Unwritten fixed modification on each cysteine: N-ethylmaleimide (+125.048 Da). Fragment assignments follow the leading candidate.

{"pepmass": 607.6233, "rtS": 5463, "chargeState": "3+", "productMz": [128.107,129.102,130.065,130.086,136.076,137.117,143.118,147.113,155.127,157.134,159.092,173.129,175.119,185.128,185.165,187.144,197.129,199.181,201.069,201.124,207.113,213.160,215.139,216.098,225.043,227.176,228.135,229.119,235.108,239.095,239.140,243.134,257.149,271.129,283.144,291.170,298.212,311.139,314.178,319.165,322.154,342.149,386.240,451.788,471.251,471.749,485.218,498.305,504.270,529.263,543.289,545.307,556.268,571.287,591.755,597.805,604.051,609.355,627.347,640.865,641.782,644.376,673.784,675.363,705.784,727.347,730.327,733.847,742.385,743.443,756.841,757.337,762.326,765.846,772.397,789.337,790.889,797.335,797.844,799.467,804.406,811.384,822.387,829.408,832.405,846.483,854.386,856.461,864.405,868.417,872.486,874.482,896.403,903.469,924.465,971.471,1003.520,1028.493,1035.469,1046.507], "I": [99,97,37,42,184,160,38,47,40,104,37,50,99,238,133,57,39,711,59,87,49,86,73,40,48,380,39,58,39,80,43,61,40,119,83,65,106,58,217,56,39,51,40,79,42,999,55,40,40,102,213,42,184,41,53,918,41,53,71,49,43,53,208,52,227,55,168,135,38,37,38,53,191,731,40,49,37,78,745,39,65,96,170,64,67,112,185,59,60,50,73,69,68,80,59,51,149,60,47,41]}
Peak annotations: 175.119 = y1 +R; 322.154 = y2 +M(+15.99); 485.218 = y3 +Y; 727.347 = y5 +EL; 864.405 = y6 +H; 1035.469 = y8 +GN; 591.755 = y9^2 +M(+15.99); 705.784 = y10^2 +C; 762.326 = y11^2 +L; 797.844 = y12^2 +A; 854.386 = y13^2 +L; 227.176 = b2 +IL; 298.212 = b3 +A; 971.471 = y8-CH4SO; 673.784 = y10-CH4SO^2; 730.327 = y11-CH4SO^2; 765.846 = y12-CH4SO^2; 789.337 = y12-NH3^2; 822.387 = y13-CH4SO^2; 199.181 = a2; 136.076 = imm Y
Peptide candidates:
- ILALCM(+15.99)GNHELYM(+15.99)R (99%)
Theoretical neutral mass: 1819.8419 Da
Precursor mass error: +3.4 ppm
Cleavages seen: 11 of 13
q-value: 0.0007

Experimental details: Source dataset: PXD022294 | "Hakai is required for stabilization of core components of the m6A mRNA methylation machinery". The material is from Drosophila melanogaster. The sample: strain: S2R+; material: cells; silac mix: Hakai knockdown (heavy) vs lacZ control knockdown (light), forward. The protease here was trypsin. Data were collected with HCD fragmentation on Q Exactive Plus.